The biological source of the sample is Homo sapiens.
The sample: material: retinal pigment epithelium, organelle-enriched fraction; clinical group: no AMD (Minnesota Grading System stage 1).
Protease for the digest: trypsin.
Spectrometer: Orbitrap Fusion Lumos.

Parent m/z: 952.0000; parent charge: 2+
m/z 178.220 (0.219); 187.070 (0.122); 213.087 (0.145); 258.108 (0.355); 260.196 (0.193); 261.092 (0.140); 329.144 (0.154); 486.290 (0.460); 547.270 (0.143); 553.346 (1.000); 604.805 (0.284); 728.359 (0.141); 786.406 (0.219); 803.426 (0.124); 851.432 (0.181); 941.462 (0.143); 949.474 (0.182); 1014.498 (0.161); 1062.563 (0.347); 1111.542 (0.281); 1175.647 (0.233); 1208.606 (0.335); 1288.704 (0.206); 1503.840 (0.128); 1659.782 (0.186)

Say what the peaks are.
| m/z | ion |
|---|---|
| 187.07 | b2 |
| 258.11 | b3 |
| 260.20 | y2 |
| 329.14 | b4 |
| 486.29 | y4 |
| 728.36 | b8 |
| 786.41 | y6 |
| 949.47 | y7 |
| 1062.56 | y8 |
| 1175.65 | y9 |
| 1503.84 | y12 |

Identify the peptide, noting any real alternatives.
GEAAASQLILYHYPELK
Est. probability: 0.99

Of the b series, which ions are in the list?
b2, b3, b4 and b8.

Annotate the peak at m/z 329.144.
The peak at m/z 329.144 is the ion b4, which here means the first 4 residues (GEAA), charge 1+.

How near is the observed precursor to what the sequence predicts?
Using the theoretical m/z of 952.0016, one obtains an error of -1.7 ppm.